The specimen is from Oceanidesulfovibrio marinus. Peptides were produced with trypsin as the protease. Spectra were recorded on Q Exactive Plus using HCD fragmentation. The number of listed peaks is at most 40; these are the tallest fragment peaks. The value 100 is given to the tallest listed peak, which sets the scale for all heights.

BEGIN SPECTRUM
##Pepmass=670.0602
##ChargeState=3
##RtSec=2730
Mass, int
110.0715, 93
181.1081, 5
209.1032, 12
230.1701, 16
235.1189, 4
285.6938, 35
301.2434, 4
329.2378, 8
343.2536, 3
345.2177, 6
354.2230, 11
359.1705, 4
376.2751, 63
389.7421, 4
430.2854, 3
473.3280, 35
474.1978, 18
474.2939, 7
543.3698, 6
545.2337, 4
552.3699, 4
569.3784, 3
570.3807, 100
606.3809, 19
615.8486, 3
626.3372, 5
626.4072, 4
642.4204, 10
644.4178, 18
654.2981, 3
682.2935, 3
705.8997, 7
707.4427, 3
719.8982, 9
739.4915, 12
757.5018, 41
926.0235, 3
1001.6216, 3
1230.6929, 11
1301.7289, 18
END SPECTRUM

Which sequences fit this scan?
[TMT6plex]-VTLTLPFNDAHPPK[TMT6plex] (confidence 99%)

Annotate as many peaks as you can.
110.0715 (immonium H), 181.1081 (int(AH-CO)), 209.1032 (int(AH)), 230.1701 (cleaved tag), 235.1189 (int(HP)), 285.6938 (y3(2+)), 301.2434 (a1), 329.2378 (b1), 354.2230 (y4(2+)), 359.1705 (int(PFN)), 376.2751 (y1), 389.7421 (y5(2+)), 430.2854 (b2), 473.3280 (y2), 474.1978 (int(PFND)), 543.3698 (b3), 545.2337 (int(PFNDA)), 552.3699 (y3-H2O), 570.3807 (y3), 626.3372 (y9(2+)), 626.4072 (b4-H2O), 644.4178 (b4), 682.2935 (int(PFNDAH)), 707.4427 (y4), 719.8982 (b11(2+)), 739.4915 (b5-H2O), 757.5018 (b5), 1001.6216 (b7), 1230.6929 (b9), 1301.7289 (b10)

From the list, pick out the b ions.
b1, b2, b3, b4, b5, b7, b9, b10 and b11.

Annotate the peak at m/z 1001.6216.
m/z 1001.6216 is identified as b7, representing the first 7 residues (VTLTLPF), charge 1+.

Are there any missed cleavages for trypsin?
No, none.

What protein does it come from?
histidine kinase (E8L03_18390, A0ABX6NKW9), residues 437 to 450.